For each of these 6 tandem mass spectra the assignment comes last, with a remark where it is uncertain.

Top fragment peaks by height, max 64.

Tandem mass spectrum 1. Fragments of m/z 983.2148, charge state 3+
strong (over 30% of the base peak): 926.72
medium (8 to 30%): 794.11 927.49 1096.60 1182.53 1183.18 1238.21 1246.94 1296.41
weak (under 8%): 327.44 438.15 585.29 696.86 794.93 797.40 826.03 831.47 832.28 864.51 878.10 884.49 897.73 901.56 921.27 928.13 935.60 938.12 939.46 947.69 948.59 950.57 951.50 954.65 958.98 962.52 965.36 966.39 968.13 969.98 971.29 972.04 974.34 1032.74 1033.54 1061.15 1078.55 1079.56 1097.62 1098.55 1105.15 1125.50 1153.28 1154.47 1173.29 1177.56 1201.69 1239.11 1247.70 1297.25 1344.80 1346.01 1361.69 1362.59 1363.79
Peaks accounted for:
y11 939.46
y17^2+ 794.11
y19^2+ 878.10
y20^2+ 926.72
y22^2+ 1032.74
y25^2+ 1182.53
y26^2+ 1246.94
y26^3+ 831.47
y27^2+ 1296.41
y27^3+ 864.51
y28^2+ 1346.01
y28^3+ 897.73
b14 1361.69
b19^2+ 947.69
b11-18 1078.55
b11 or y23^2+ 1096.60
b14 isotope 1362.59
Top candidate: GSIVVQN(+0.98)GQVLPPAPPPKLDAAPAAAAAPTK (medium) / GSIVVQNGQ(+0.98)VLPPAPPPKLDAAPAAAAAPTK (very low) / GSIVVQ(+0.98)NGQVLPPAPPPKLDAAPAAAAAPTK (very low)
Same sequence; the site is what is uncertain.
Source protein: NAD(P) transhydrogenase, mitochondrial (CGI_10012611, K1QU53)
Measured neutral mass: 2946.623 Da

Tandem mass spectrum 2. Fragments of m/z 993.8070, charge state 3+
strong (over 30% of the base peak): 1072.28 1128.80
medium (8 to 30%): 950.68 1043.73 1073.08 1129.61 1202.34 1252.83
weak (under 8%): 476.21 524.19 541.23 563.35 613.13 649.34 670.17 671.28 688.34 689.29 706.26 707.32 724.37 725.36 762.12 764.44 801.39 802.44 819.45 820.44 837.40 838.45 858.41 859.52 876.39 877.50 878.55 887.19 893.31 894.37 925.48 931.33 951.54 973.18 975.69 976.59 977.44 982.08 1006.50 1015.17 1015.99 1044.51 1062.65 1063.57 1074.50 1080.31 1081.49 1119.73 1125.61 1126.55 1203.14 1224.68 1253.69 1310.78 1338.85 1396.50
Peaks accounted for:
y9 1125.61
y13^2+ 762.12
y16^2+ 950.68
y17^2+ 1015.17
y18^2+ 1043.73
y19^2+ 1072.28
y20^2+ 1128.80
y21^2+ 1202.34
y22^2+ 1252.83
y24^2+ 1338.85
y25^2+ 1396.50
y25^3+ 931.33
b8 837.40
b7-18 706.26
b8 isotope 838.45
y9 isotope 1126.55
Top candidate: STN(+0.98)GDTFLGGEDFDNALVTFLANEFKR (fairly high)
Calculated monoisotopic mass: 2978.3934 Da
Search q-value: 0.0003
Measured neutral mass: 2978.399 Da

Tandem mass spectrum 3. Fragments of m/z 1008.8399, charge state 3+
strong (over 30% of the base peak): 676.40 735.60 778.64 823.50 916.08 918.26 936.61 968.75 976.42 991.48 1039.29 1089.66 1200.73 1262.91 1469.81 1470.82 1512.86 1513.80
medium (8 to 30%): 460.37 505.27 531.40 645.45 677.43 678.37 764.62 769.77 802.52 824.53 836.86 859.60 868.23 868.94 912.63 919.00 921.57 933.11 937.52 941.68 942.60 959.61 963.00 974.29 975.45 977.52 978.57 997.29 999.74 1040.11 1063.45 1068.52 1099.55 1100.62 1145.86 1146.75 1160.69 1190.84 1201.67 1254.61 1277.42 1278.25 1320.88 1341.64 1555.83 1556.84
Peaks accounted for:
y7 802.52
y8 976.42
y9 1089.66
y10 1160.69
y13 1469.81
y13^2+ 735.60
y26^3+ 975.45
b14 1555.83
b14^2+ 778.64
b17^2+ 933.11
b18^2+ 968.75
b23^2+ 1277.42
b24^2+ 1320.88
b18-18^2+ or y8-17 959.61
y8 isotope 977.52
y13 isotope 1470.82
b14 isotope 1556.84
Top candidate: TDHQPVTEASYVNIPVIALC(+71.04)NTDSPLR (low)
Measured neutral mass: 3023.498 Da

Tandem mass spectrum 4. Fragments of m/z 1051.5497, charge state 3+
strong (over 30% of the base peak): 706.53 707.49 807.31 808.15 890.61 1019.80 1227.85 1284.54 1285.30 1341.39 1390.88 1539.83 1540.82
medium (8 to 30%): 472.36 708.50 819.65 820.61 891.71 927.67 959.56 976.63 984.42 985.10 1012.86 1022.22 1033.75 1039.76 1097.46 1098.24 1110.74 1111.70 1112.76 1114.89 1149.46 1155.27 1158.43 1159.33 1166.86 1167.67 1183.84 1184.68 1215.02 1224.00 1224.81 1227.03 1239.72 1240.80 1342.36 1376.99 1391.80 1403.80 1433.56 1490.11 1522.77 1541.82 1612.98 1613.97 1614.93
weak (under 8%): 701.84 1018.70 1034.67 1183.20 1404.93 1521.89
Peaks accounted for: none
Top candidate: no confident match
Measured neutral mass: 3151.627 Da

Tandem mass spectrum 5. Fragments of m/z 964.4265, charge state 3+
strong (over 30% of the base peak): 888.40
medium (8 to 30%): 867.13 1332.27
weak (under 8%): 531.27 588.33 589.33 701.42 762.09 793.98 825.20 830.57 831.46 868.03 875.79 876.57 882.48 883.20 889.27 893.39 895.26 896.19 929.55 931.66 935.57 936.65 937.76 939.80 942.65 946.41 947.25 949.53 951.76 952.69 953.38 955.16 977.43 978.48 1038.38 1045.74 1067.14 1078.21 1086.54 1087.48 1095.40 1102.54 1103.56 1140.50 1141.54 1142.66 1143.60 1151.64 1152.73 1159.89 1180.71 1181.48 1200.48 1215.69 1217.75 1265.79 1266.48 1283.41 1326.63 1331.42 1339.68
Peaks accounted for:
y6 588.33
y7 701.42
y9 977.43
y10 1140.50
y14^2+ 793.98
y21^2+ 1217.75
y23^3+ 888.40
b15^2+ 875.79
b20^2+ 1180.71
b22^2+ 1265.79
b15-18^2+ 867.13
y6 isotope 589.33
y10 isotope 1141.54
Top candidate: EVPMDDNFREAFNNAYM(+15.99)ELGGLGER picked at isotope +1 (low) / EVPMDDNFREAFNN(+0.98)AYM(+15.99)ELGGLGER (very low) / EVPMDDN(+0.98)FREAFNNAYM(+15.99)ELGGLGER (very low)
Measured neutral mass: 2890.258 Da (M+1 peak)

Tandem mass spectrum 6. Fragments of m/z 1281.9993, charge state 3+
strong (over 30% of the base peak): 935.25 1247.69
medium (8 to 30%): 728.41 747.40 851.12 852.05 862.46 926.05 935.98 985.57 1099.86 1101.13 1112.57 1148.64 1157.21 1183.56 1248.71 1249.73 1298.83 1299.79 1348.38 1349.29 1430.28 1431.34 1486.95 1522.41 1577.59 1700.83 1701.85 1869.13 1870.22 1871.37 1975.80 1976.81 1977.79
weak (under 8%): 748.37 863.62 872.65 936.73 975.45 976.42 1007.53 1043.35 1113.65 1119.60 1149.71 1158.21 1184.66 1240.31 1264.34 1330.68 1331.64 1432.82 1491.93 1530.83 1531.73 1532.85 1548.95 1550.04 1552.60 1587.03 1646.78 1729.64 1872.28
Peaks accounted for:
y7 747.40
y8 862.46
y9 975.45
y10 1112.57
y11 1183.56
y14 1532.85
y16 1700.83
y16^2+ 851.12
y18^2+ 935.25
y21^2+ 1099.86
y25^2+ 1298.83
y26^2+ 1348.38
y32^3+ 1119.60
y33^2+ 1729.64
b10 985.57
b11 1148.64
b12 1247.69
b15 1530.83
b30^2+ 1548.95
y18-18^2+ 926.05
y22^2+ or b34^3+ 1157.21
y7 isotope 748.37
y8 isotope 863.62
y10 isotope 1113.65
b11 isotope 1149.71
y11 isotope 1184.66
b12 isotope 1248.71
b15 isotope 1531.73
y16 isotope 1701.85
Top candidate: KGSITSVQAIYVPADDLTDPAPATTFAHLDATTVLSR picked at isotope +1 (low)
Measured neutral mass: 3842.976 Da (M+1 peak)

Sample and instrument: Material from Magallana gigas was analysed. The digesting enzyme was trypsin. Fragment masses are of low resolution, good to about 0.5 m/z.